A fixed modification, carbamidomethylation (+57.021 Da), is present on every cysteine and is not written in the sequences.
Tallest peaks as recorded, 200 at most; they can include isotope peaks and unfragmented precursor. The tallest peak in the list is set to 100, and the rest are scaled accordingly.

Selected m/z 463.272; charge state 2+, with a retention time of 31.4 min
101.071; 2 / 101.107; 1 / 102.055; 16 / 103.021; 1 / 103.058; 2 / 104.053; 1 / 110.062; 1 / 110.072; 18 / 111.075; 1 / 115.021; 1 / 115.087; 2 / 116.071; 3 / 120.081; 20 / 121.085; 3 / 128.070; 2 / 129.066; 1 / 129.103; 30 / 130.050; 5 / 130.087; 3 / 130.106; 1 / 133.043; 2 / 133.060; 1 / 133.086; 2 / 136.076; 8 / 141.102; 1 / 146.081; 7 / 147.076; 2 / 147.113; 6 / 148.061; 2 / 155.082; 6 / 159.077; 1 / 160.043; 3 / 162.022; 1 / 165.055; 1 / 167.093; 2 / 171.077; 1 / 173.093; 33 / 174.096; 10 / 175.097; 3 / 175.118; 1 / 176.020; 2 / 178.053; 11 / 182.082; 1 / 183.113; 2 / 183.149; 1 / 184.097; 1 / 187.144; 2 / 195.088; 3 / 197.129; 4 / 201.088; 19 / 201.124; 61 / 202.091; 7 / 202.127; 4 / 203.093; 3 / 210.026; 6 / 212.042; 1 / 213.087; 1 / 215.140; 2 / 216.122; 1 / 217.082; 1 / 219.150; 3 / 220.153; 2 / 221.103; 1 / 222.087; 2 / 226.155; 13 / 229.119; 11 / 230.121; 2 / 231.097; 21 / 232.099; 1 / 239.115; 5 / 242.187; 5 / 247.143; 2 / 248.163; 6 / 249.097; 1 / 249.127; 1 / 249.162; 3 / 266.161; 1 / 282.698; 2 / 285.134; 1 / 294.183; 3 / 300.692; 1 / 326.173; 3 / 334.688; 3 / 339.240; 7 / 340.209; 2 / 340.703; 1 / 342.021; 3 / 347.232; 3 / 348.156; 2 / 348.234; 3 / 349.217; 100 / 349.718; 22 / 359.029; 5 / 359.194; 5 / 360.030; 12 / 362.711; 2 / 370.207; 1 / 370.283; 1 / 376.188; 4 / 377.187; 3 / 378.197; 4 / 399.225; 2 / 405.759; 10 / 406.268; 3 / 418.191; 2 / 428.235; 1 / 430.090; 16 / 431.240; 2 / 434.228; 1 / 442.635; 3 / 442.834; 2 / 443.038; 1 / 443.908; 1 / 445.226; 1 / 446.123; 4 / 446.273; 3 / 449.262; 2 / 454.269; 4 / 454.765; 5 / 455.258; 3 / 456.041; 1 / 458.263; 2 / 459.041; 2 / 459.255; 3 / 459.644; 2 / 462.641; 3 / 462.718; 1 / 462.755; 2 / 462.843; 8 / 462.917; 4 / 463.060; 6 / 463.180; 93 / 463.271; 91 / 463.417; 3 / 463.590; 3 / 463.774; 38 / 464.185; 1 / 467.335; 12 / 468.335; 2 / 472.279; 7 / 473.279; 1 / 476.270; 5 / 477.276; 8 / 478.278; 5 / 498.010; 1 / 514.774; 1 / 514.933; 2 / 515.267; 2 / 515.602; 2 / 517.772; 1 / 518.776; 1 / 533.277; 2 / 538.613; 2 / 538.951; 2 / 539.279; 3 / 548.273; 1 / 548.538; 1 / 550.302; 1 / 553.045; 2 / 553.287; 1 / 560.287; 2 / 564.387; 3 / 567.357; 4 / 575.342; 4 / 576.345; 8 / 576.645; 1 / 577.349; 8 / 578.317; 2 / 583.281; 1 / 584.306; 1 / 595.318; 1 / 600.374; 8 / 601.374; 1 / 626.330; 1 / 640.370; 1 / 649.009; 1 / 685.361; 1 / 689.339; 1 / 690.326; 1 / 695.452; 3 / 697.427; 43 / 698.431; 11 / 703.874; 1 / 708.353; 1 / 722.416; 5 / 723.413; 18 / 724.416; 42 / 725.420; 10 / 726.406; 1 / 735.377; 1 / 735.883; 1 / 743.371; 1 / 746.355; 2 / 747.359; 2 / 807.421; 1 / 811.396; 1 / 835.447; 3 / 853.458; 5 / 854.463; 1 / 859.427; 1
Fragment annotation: 231.10 (y2+ +PD), 359.19 (y3+ +K), 472.28 (y4+ +L), 600.37 (y5+ +K), 300.69 (y5++), 697.43 (y6+ +P), 349.22 (y6++), 405.76 (y7++ +L), 229.12 (b2+ +DL), 326.17 (b3+ +P), 454.27 (b4+ +K), 567.36 (b5+ +L), 695.45 (b6+ +K), 213.09 (y2-H2O+), 340.21 (y6-H2O++), 340.70 (y6-NH3++), 201.12 (a2+), 454.77 (parent-NH3++), 463.27 (parent++), 339.24 (internal-LPK), 370.28 (internal-KLK), 467.34 (internal-PKLK), 564.39 (internal-PKLKP), 101.11 (Imm-K), 202.13 (a2+ iso1), 230.12 (b2+ iso1), 232.10 (y2+ iso1), 349.72 (y6++ iso1), 463.77 (parent++ iso1), 468.34 (internal-PKLK iso1), 473.28 (y4+ iso1), 601.37 (y5+ iso1), 698.43 (y6+ iso1)
Proposed peptide: DLPKLKPD - firm, 99%
Matched intensity: 40% | Bond coverage: 6 of 7 | Source protein: Albumin (ALB, P02769) | Location: 135-142 | Observed mass: 924.529 Da

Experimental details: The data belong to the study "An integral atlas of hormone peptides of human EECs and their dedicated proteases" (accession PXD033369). The sample comes from Homo sapiens. Conditions of this sample: genotype: wild type. The analysis was done without digesting the sample with a protease. The instrument in this experiment was Orbitrap Exploris 480.